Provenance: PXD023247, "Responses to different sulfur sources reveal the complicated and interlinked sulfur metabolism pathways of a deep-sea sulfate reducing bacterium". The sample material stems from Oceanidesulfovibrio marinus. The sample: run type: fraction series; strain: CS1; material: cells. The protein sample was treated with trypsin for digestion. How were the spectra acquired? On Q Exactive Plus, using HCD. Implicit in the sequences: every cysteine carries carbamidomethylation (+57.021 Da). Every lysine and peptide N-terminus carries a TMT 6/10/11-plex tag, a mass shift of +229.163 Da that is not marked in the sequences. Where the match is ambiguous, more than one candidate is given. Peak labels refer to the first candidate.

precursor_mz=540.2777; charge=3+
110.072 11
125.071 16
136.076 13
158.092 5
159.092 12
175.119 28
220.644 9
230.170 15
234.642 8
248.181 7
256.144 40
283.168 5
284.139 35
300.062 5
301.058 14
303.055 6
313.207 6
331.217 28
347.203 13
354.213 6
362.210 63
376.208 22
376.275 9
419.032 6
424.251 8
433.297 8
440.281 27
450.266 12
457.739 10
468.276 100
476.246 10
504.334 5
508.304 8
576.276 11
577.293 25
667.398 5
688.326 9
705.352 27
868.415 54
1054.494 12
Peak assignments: 175.119 y_1, 347.203 y_3, 476.246 y_4, 577.293 y_5, 705.352 y_6, 868.415 y_7, 1054.494 y_8, 576.276 y_9²⁺, 331.217 b_1, 468.276 b_2, 234.642 b_2²⁺, 283.168 b_3²⁺, 376.208 b_4²⁺, 457.739 b_5²⁺, 158.092 y_1-NH3, 688.326 y_6-NH3, 450.266 b_2-H2O, 440.281 a_2, 256.144 int PW-CO, 284.139 int PW, 110.072 imm. H, 136.076 imm. Y, 159.092 imm. W, 230.170 cleaved tag
Match: THPWYQTETAR
Assignment confidence: very strong
Calculated monoisotopic mass: 1617.8102 Da
Error: +0.6 ppm
Explained intensity: 75%
From protein: Universal stress protein (DQK91_10555, A0A6P1ZHB9)
Organism: Oceanidesulfovibrio marinus
Observed mass: 1617.811 Da
Order not shown by the fragments: T9-A10